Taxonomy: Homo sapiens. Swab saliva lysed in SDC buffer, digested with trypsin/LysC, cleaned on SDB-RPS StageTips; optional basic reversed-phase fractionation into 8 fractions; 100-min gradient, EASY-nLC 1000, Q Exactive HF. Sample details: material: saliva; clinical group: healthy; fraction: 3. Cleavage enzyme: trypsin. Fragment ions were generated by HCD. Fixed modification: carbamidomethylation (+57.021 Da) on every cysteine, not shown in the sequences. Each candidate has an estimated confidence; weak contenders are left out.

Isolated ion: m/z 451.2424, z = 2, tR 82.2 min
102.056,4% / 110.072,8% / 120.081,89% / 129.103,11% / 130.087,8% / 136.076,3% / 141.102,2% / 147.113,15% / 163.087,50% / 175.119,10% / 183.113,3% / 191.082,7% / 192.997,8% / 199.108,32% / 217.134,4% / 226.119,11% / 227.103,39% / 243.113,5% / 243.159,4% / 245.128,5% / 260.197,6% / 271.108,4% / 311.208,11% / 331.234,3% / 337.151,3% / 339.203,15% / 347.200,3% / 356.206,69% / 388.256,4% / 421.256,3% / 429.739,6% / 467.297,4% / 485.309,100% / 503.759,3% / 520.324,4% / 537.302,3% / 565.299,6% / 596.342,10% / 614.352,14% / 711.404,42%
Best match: (carb)-FPEPGAIK, probability 0.99
Chemical formula: C42H64N10O12 | Source protein: Small proline-rich protein 3 (SPRR3, Q9UBC9) | Precursor neutral mass: 900.470 Da | Order not shown by the fragments: none
Assigned peaks: immonium E 102.056, immonium F 120.081, y1-H2O 129.103, y1-NH3 130.087, y1 147.113, a1 163.087, b1 191.082, int(PE-CO) 199.108, int(PGA) 226.119, int(PE) 227.103, y5(2+) 243.159, y2 260.197, y3 331.234, int(PGAI) 339.203, y7-H2O(2+) 347.200, y7(2+) 356.206, y4 388.256, y5 485.309, int(PEPGAI) 565.299, y6-H2O 596.342, y6 614.352, y7 711.404